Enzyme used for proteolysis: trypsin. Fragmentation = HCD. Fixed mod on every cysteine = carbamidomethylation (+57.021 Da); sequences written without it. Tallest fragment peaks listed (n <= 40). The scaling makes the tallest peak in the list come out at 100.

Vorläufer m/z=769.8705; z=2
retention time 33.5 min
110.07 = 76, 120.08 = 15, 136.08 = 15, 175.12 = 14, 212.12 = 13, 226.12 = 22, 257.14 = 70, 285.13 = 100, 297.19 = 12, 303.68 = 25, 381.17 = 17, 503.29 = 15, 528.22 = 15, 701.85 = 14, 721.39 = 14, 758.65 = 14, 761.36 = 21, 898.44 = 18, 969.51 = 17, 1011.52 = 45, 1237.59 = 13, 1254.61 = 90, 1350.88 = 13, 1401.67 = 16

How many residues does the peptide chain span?
Peptide length = 12 residues.

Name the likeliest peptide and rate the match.
HFNELEHELQSR - 99%

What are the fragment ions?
[(175.12, "y1"), (503.29, "y4"), (898.44, "y7"), (1011.52, "y8"), (1254.61, "y10"), (1401.67, "y11"), (285.13, "b2"), (528.22, "b4"), (1237.59, "y10-NH3"), (381.17, "b3-H2O"), (257.14, "a2"), (761.36, "precursor-NH3++"), (110.07, "immonium H"), (120.08, "immonium F")]

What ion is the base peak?
The ion b2 gives the peak at m/z 285.13; it corresponds to the first 2 residues (HF), charge 1+.

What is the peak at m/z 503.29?
Peak m/z 503.29 -> y4: the last 4 residues (LQSR), charge 1+.

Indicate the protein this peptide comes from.
Autophagy-related protein 9A (ATG9A, Q7Z3C6, Homo sapiens), residues 342 to 353.

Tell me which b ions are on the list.
b2 and b4.